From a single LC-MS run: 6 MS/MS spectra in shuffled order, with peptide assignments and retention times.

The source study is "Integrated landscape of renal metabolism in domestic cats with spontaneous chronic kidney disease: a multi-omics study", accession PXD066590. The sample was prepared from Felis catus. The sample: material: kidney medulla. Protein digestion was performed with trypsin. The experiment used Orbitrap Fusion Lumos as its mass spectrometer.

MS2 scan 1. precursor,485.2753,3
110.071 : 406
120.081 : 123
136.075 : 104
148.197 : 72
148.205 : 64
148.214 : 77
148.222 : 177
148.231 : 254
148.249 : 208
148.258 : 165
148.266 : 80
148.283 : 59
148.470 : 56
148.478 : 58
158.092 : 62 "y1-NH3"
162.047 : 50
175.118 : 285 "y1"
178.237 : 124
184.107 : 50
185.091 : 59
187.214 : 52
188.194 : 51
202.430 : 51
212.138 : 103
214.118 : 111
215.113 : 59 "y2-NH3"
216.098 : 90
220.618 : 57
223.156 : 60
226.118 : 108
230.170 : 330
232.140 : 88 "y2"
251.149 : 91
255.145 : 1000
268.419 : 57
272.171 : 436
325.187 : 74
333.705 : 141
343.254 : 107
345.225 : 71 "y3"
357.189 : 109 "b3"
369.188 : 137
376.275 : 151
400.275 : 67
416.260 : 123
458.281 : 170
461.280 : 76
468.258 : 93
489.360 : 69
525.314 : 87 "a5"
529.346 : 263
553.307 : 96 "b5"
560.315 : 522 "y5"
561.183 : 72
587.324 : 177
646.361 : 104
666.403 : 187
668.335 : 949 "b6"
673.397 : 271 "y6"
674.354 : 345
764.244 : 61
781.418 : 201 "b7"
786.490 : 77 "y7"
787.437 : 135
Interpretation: REAPVDLLSQIGR
Estimated confidence: 0.99
RT (min): 76.2

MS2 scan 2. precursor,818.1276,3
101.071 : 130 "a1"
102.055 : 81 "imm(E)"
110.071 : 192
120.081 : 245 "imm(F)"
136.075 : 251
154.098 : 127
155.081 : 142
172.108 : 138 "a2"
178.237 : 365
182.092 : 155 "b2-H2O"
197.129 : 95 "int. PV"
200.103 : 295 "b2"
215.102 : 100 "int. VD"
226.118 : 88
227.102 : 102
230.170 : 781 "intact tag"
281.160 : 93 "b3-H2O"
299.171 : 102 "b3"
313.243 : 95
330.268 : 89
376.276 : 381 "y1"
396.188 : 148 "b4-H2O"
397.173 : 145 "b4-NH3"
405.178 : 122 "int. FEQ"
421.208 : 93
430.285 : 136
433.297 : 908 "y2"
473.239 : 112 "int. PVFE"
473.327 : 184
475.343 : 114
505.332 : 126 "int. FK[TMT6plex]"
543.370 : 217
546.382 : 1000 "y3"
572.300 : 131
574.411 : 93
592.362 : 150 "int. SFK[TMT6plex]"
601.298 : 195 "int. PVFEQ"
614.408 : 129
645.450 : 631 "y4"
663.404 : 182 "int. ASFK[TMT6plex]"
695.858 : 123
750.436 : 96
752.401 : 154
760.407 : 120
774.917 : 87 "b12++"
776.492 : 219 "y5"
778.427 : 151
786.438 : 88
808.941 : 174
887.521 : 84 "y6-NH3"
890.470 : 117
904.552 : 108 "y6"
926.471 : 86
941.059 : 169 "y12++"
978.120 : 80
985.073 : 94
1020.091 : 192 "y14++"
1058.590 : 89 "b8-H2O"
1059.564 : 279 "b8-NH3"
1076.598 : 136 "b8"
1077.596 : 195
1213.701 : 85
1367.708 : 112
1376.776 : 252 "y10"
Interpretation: QAVDASFK[TMT6plex]PVFEQMVLGK[TMT6plex]
Estimated confidence: 0.99
RT (min): 142.8

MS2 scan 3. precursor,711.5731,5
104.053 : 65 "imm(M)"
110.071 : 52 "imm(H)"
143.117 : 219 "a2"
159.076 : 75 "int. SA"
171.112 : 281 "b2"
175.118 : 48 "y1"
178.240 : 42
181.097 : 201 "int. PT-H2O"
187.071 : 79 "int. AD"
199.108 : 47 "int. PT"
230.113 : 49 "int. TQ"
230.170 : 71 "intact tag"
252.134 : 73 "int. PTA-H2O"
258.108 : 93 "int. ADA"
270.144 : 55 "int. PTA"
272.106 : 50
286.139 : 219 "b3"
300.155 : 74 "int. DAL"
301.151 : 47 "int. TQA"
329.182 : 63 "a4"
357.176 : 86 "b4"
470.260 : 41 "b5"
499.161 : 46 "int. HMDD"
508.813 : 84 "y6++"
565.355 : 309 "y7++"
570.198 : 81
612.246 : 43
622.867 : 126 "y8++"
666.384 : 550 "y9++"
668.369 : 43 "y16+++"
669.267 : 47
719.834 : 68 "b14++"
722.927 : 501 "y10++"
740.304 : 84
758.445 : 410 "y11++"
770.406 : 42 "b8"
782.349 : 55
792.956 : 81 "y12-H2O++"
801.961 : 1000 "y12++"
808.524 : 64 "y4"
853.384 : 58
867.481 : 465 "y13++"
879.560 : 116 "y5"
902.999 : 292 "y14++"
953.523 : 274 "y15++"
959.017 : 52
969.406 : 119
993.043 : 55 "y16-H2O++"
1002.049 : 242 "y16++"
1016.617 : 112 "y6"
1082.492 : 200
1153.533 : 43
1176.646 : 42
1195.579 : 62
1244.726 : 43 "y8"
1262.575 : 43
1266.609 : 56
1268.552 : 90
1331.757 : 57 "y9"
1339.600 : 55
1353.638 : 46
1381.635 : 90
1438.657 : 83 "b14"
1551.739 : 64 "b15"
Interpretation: VADALTQAVAHMDDLPTAMSALSDLHAYK[TMT6plex]LR
Estimated confidence: 0.99
RT (min): 147.5

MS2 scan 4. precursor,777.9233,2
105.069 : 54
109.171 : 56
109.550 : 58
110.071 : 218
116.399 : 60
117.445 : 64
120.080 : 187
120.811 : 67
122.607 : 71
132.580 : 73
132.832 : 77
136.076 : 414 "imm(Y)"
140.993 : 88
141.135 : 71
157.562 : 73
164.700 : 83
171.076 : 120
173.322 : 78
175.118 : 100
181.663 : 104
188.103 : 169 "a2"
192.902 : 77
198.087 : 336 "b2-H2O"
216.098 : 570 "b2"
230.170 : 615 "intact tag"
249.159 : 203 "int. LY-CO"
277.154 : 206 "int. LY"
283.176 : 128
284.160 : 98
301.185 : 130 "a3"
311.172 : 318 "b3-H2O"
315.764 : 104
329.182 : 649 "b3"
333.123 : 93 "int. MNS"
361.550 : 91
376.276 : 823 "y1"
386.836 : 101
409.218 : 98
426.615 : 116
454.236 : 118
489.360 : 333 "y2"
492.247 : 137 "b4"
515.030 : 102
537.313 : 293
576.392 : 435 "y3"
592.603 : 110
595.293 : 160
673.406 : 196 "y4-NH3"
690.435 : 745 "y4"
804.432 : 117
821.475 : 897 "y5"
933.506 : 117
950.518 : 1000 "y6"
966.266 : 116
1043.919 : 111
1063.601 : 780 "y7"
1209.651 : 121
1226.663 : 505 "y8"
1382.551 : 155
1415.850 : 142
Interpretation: NTLYLEMNSLK[TMT6plex]
Estimated confidence: 0.99
RT (min): 106.6

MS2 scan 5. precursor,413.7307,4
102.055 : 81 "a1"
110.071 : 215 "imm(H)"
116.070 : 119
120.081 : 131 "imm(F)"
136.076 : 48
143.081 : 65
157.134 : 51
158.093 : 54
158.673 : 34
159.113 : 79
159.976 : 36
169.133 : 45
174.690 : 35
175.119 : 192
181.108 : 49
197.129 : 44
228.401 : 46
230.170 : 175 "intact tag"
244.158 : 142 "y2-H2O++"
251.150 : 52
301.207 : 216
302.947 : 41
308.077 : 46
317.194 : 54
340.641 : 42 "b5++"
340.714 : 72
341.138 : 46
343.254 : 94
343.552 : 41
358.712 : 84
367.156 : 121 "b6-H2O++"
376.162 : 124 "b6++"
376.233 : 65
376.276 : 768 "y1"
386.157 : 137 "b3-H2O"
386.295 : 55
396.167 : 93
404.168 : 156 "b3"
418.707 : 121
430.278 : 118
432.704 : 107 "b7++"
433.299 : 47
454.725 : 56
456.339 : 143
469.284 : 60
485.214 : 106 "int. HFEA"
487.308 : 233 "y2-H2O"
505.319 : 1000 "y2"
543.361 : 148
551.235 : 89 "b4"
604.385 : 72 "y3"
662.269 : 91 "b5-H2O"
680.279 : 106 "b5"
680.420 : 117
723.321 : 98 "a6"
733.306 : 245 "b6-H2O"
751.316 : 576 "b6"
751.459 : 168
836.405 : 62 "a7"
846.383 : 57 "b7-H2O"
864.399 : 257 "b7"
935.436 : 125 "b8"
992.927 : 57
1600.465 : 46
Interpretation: EHHFEAIALVEK[TMT6plex]
Estimated confidence: 0.99
RT (min): 48.4

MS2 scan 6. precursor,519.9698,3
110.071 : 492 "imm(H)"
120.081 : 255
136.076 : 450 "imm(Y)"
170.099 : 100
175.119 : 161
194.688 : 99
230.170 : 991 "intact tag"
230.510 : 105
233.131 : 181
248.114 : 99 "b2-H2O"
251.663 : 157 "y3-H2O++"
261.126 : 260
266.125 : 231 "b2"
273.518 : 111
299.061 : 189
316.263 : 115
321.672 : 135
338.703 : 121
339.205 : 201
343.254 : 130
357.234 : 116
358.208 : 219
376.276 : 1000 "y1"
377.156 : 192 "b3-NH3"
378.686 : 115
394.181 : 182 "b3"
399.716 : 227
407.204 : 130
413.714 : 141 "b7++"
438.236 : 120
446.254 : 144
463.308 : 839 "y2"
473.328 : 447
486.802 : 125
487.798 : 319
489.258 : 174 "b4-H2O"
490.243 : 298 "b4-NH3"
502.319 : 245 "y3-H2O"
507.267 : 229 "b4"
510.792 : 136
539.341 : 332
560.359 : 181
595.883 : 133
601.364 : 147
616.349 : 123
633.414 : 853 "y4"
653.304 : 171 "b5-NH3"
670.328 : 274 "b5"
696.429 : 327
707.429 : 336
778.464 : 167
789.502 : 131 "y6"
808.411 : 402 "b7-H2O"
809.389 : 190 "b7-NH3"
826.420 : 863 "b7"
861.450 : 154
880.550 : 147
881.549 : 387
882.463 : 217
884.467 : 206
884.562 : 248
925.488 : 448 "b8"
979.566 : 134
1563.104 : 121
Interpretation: QHQLYVGVLGSK[TMT6plex]
Estimated confidence: 0.99
RT (min): 43.1